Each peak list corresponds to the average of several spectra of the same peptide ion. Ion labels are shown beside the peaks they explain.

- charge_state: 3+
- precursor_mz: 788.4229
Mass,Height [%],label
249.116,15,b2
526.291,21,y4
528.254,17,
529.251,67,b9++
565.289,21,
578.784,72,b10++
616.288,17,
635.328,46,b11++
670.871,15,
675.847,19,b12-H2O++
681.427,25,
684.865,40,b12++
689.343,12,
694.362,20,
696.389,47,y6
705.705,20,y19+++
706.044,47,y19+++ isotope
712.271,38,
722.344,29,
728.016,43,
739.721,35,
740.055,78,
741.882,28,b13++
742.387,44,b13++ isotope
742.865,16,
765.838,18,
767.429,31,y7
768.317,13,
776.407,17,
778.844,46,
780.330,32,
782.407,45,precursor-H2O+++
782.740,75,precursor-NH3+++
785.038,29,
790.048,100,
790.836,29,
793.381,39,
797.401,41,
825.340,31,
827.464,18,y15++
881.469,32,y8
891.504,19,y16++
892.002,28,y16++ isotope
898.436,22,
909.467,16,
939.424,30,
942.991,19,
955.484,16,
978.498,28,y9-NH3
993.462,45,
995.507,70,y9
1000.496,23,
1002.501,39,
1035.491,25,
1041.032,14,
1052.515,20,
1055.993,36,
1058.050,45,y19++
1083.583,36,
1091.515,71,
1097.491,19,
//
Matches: {"FTSMDKPLHVLVNNAGLLEHK": "99%"}
Modified residues: none
Formula: C106H171N29O30S
Share of listed intensity explained: 42%
Backbone bonds with an ion: 11 of 20
Residues whose order the peaks leave open: F1-T2, S3-D5, P7-H9, G16-L17, L18-K21

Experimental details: The sample material stems from Zea mays. The data were collected using CID fragmentation.